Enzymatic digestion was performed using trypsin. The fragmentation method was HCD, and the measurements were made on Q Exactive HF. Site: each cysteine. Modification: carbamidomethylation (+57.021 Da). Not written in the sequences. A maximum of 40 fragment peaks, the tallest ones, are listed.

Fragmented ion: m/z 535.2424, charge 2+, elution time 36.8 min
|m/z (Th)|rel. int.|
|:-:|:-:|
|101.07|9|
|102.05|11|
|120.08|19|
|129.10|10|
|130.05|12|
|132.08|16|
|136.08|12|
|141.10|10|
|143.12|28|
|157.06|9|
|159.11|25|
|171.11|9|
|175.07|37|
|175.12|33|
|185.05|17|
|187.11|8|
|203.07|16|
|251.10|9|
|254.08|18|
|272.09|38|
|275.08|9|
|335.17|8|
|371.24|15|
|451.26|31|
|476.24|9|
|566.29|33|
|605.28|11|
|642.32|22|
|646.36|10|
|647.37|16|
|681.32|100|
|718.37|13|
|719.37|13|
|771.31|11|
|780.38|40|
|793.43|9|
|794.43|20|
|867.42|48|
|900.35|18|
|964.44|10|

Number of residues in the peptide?
Its length is 9 residues.

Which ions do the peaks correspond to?
136.08 = Imm-Y | 159.11 = SV-CO internal | 175.07 = a2 | 175.12 = y1 | 185.05 = b2-H2O | 187.11 = SV internal | 203.07 = b2 | 272.09 = b3-H2O | 451.26 = y3 | 566.29 = y4 | 681.32 = y5 | 780.38 = y6 | 867.42 = y7

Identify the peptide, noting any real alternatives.
DSSVDDYLR - high, 99%